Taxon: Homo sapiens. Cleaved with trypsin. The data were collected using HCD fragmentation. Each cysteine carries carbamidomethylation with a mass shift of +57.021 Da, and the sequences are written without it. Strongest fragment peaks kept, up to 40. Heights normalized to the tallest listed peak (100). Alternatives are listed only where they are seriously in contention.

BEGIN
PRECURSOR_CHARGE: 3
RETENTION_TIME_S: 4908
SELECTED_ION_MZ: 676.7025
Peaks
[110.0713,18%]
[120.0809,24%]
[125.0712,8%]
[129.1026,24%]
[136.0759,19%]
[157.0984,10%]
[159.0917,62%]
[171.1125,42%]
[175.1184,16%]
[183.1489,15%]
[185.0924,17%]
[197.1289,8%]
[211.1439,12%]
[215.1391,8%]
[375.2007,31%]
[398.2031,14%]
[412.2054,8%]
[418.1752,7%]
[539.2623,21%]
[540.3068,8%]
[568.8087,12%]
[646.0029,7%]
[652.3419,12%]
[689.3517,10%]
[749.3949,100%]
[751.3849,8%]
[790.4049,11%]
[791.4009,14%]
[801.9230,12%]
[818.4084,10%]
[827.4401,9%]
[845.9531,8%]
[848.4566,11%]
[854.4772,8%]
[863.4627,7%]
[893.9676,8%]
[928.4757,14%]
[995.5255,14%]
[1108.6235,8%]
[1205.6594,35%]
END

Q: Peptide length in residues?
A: 19 amino acid residues.

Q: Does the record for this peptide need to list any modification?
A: Negative.

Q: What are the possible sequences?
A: LGAPSPGDKPIFVPLSNYR 99%

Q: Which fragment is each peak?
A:
175.1184 y1
539.2623 y4
652.3419 y5
749.3949 y6
375.2007 y6++
848.4566 y7
995.5255 y8
1108.6235 y9
1205.6594 y10
801.9230 y14++
893.9676 y16++
171.1125 b2
845.9531 b17++
157.0984 int PS-CO
183.1489 int PI-CO
185.0924 int PS
197.1289 int VP
211.1439 int PI
398.2031 int PGDK
120.0809 immonium F
136.0759 immonium Y

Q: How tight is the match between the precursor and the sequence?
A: Theory gives m/z 676.7019; the error is then +0.8 ppm.

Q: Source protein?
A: Napsin-A (NAPSA, O96009), residues 56 to 74.

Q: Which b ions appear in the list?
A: b2 and b17.

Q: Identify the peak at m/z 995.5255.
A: At m/z 995.5255: y8, corresponding to the last 8 residues (FVPLSNYR), charge 1+.